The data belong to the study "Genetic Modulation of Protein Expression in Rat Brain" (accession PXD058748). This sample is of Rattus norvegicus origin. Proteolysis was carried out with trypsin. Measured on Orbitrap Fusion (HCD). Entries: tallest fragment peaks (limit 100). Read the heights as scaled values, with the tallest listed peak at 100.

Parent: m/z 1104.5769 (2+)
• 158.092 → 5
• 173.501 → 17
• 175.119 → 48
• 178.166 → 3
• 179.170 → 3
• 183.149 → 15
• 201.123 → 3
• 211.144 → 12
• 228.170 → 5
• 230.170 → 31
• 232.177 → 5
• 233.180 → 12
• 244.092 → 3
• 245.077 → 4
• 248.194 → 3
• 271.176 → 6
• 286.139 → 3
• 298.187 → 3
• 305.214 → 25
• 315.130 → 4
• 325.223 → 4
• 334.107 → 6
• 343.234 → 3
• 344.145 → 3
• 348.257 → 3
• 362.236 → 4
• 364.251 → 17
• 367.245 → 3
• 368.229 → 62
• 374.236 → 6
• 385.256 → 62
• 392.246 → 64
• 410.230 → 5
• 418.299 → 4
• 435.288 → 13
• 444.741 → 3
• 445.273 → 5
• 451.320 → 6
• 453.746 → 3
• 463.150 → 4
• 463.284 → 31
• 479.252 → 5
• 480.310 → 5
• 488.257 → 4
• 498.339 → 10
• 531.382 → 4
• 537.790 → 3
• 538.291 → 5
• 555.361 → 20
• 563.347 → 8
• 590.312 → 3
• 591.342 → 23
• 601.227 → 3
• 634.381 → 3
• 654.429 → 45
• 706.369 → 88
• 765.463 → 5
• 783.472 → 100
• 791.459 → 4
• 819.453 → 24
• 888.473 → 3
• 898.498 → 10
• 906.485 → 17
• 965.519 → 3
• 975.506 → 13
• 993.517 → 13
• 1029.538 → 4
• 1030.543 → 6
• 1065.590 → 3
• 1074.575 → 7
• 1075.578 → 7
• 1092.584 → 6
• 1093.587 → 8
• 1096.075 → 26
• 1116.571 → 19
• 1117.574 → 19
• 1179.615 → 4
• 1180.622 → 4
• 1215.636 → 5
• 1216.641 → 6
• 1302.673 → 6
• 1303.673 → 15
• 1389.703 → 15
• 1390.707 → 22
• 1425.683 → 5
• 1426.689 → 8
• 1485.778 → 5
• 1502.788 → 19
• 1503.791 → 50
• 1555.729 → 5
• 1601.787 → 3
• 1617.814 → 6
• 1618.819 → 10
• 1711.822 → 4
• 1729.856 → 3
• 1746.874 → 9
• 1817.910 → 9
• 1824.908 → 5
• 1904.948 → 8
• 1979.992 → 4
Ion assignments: 158.09 = y1-NH3, 175.12 = y1, 183.15 = int(IP-CO), 201.12 = int(LS), 211.14 = int(IP), 244.09 = int(QD), 245.08 = int(DE), 271.18 = y2-NH3, 286.14 = int(EVG), 305.21 = cleaved tag, 315.13 = int(AQD), 334.11 = int(SMD), 344.15 = int(DEV), 364.25 = a1, 367.25 = y3-H2O, 368.23 = y3-NH3, 385.26 = y3, 392.25 = b1, 435.29 = a2, 445.27 = b2-H2O, 463.15 = int(SMDE), 463.28 = b2, 498.34 = y4, 555.36 = y5, 563.35 = a3, 591.34 = b3, 654.43 = y6, 706.37 = b4, 765.46 = y7-H2O, 783.47 = y7, 791.46 = a5, 819.45 = b5, 888.47 = b6-H2O, 898.50 = y8, 906.49 = b6, 965.52 = a7, 975.51 = b7-H2O, 993.52 = b7, 1029.54 = y9, 1074.58 = b8-H2O, 1075.58 = b8-H2O iso1, 1092.58 = b8, 1093.59 = b8 iso1, 1096.08 = precursor-NH3(2+), 1116.57 = y10, 1117.57 = y10 iso1, 1179.62 = b9, 1180.62 = b9 iso1, 1215.64 = y11, 1216.64 = y11 iso1, 1302.67 = y12, 1389.70 = y13, 1390.71 = y13 iso1, 1425.68 = b11, 1426.69 = b11 iso1, 1502.79 = y14, 1617.81 = y15, 1618.82 = y15 iso1
Peptide: [+304.2071]-SAQDLSSVSMDEVGIPLR, near certain
Mods: a TMTpro tag on the N-terminus | Precursor error: -1.6 ppm | Share of listed intensity explained: 78% | Backbone bonds with an ion: 16 of 17 | Neutral mass: 2207.139 Da